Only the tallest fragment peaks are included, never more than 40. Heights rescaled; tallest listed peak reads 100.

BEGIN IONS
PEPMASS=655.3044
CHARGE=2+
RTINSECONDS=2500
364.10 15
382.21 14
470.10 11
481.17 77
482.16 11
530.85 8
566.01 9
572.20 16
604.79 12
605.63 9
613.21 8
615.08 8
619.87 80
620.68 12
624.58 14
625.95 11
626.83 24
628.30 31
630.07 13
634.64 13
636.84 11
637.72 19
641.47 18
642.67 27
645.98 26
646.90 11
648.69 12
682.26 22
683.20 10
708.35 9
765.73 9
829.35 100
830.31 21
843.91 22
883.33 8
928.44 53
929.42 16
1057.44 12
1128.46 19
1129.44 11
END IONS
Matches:
#1 EYFELFVEAY (prob. 99%)
Modifications: none
Elemental formula: C65H84N10O19
Precursor error: +2.2 ppm
Matched intensity: 49%
Organism: Eubacterium limosum
Precursor neutral mass: 1308.594 Da
Peak labels:
382.21	y3+
481.17	y4+
628.30	y5+
682.26	b5+
829.35	b6+
928.44	b7+
1057.44	b8+
1128.46	b9+
364.10	y3-H2O+
482.16	y4+ 13C
683.20	b5+ 13C
830.31	b6+ 13C
929.42	b7+ 13C
1129.44	b9+ 13C

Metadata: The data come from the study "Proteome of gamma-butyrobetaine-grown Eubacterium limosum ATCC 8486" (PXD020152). Sample species: Eubacterium limosum. The proteins were cleaved with trypsin. Acquisition instrument: Orbitrap Fusion. Fragment tolerance: 0.5 m/z.